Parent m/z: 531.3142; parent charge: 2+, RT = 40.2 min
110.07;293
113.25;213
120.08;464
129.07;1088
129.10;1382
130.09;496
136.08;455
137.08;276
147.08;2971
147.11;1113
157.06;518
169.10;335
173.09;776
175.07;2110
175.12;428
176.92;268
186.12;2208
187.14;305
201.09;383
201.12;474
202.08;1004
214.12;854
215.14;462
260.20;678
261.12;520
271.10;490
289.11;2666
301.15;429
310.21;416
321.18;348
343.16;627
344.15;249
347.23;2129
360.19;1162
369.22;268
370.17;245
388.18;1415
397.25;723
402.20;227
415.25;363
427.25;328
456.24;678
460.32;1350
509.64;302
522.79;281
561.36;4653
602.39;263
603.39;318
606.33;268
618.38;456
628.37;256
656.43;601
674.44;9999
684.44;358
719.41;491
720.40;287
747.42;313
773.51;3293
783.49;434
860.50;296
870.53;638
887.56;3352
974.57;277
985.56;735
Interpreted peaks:
  147.11 y1 +K
  260.20 y2 +L
  347.23 y3 +S
  460.32 y4 +L
  561.36 y5 +T
  674.44 y6 +L
  773.51 y7 +V
  887.56 y8 +N
  175.07 b2 +SS
  289.11 b3 +N
  388.18 b4 +V
  129.10 y1-H2O
  130.09 y1-NH3
  656.43 y6-H2O
  870.53 y8-NH3
  157.06 b2-H2O
  271.10 b3-H2O
  370.17 b4-H2O
  147.08 a2
  261.12 a3
  360.19 a4
  186.12 NV-CO internal
  187.14 LT-CO internal
  201.12 LS internal
  202.08 SN internal
  214.12 NV internal
  215.14 LT internal
  301.15 SNV internal
  415.25 LTLS internal
Candidate: SSNVLTLSLK (prob. 0.99)
Mass error: +1.0 ppm | Share of listed intensity explained: 77% | Backbone bonds with an ion: 8 of 9 | From protein: Ubiquitin carboxyl-terminal hydrolase 42 (USP42, Q9H9J4) | Protein's organism: Homo sapiens

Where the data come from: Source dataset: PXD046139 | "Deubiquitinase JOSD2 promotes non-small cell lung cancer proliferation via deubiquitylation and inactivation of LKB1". Species sampled: Homo sapiens. Sample conditions: material: cell lysate affinity pull-down. Protease used: trypsin. Instrument: Q Exactive Plus; fragmentation: HCD.